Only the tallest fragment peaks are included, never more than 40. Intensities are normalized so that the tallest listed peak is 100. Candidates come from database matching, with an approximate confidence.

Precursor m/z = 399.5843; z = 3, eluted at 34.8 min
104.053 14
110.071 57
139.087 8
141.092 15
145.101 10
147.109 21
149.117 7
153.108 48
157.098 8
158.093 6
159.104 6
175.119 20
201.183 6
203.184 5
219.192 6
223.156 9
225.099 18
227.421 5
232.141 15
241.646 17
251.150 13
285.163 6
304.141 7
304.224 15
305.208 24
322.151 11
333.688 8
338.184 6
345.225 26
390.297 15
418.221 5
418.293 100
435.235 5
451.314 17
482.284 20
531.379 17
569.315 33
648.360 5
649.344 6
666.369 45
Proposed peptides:
#1 (+304.21)-LLPSHLGR (0.99)
Monoisotopic mass: 1195.7344 Da | Error: -2.8 ppm | Order not fixed by the main ion series: L1-L2
Peak annotations: immonium H = 110.071 | y1-NH3 = 158.093 | y1 = 175.119 | internal-HL-CO = 223.156 | internal-SH = 225.099 | y2 = 232.141 | y4++ = 241.646 | internal-HL = 251.150 | y5++ = 285.163 | internal-PSH-H2O = 304.141 | internal-PSH = 322.151 | y6++ = 333.688 | internal-SHL = 338.184 | y3 = 345.225 | internal-LPSH = 435.235 | y4 = 482.284 | b2 = 531.379 | y5 = 569.315 | y6-H2O = 648.360 | y6-NH3 = 649.344 | y6 = 666.369

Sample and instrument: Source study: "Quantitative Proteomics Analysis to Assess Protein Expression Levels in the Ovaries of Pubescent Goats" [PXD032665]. Organism: Capra hircus. The sample: strain: Anhui white goat; material: ovary; itraq mix: prepubertal and pubertal ovaries. The proteins had been digested by trypsin. MS used: Q Exactive HF.